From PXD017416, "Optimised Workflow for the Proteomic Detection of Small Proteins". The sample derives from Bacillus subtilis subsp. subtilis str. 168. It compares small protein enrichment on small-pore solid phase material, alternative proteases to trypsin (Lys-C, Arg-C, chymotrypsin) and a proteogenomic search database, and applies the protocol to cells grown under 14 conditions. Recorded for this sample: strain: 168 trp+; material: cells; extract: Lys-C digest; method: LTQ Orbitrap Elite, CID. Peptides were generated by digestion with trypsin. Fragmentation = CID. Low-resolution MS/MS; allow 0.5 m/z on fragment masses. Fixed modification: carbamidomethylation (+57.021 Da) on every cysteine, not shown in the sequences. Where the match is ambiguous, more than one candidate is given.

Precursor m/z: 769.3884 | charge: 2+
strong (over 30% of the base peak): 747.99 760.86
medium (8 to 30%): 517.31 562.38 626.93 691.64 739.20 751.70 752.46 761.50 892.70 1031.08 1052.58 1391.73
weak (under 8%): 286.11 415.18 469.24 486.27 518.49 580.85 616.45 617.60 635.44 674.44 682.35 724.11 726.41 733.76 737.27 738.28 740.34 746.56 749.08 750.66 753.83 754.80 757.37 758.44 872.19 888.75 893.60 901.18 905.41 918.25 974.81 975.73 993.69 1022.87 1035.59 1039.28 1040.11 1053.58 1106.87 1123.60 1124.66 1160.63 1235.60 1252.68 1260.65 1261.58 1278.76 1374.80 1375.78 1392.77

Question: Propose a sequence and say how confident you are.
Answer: [+43.0058]-IEEACEFVRTLK, probability 85%; alternatively none of these, probability 15%

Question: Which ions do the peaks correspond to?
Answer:
| m/z | ion |
|---|---|
| 286.11 | b2 |
| 415.18 | b3 |
| 486.27 | b4 |
| 517.31 | y4 |
| 518.49 | y4 isotope |
| 562.38 | y9++ |
| 616.45 | y5 |
| 626.93 | y10++ |
| 691.64 | y11++ |
| 746.56 | y6-NH3 |
| 757.37 | b6-H2O |
| 760.86 | precursor-H2O++ |
| 892.70 | y7 |
| 893.60 | y7 isotope |
| 1035.59 | y8-NH3 |
| 1052.58 | y8 |
| 1053.58 | y8 isotope |
| 1123.60 | y9 |
| 1160.63 | b9-NH3 |
| 1235.60 | y10-NH3 |
| 1252.68 | y10 |
| 1260.65 | b10-H2O |
| 1261.58 | b10-NH3 |
| 1391.73 | b11 |
| 1392.77 | b11 isotope |

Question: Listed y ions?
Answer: y4, y5, y7, y8, y9, y10 and y11.

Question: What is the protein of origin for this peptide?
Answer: 5'-nucleotidase YutF (yutF, O32125), residues 22 to 33.

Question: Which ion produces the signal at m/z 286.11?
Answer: The m/z 286.11 peak is b2, meaning the first 2 residues (IE), charge 1+.